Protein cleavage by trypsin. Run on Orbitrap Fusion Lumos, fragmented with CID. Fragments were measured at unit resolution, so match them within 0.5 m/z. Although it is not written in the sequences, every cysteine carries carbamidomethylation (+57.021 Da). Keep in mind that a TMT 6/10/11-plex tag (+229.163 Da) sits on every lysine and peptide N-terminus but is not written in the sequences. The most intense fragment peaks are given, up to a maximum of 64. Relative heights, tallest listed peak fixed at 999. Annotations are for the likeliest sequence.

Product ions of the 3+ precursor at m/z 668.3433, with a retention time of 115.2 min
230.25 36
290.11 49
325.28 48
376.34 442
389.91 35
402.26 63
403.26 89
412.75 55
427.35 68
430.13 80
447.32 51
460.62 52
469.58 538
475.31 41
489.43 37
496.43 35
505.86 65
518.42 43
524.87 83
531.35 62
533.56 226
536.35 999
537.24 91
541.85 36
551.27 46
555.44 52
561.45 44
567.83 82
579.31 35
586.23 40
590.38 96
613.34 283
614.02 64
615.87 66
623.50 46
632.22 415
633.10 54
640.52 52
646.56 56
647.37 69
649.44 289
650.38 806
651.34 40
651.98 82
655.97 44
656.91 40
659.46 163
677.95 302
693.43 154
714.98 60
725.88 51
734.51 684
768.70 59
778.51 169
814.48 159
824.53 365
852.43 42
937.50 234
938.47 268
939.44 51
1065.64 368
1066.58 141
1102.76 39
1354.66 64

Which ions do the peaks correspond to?
376.34: y1 +K | 536.35: y2 +C | 649.44: y3 +L | 325.28: y3++ | 778.51: y4 +E | 389.91: y4++ | 938.47: y5 +C | 590.38: y7++ +LQ | 655.97: y8++ +M | 402.26: b2 +TA | 489.43: b3 +S | 693.43: b5 +GF | 824.53: b6 +M | 412.75: b6++ | 937.50: b7 +L | 469.58: b7++ | 1065.64: b8 +Q | 533.56: b8++ | 613.34: b9++ +C | 1354.66: b10 +E | 677.95: b10++ | 734.51: b11++ +L | 814.48: b12++ +C | 537.24: y2 isotope | 939.44: y5 isotope

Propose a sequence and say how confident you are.
TASGFMLQCELCK
Assignment confidence: very strong, 99%

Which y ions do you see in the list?
y1, y2, y3, y4, y5, y7 and y8.

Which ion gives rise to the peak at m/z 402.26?
Ion b2 is the peak at m/z 402.26: the first 2 residues (TA), charge 1+.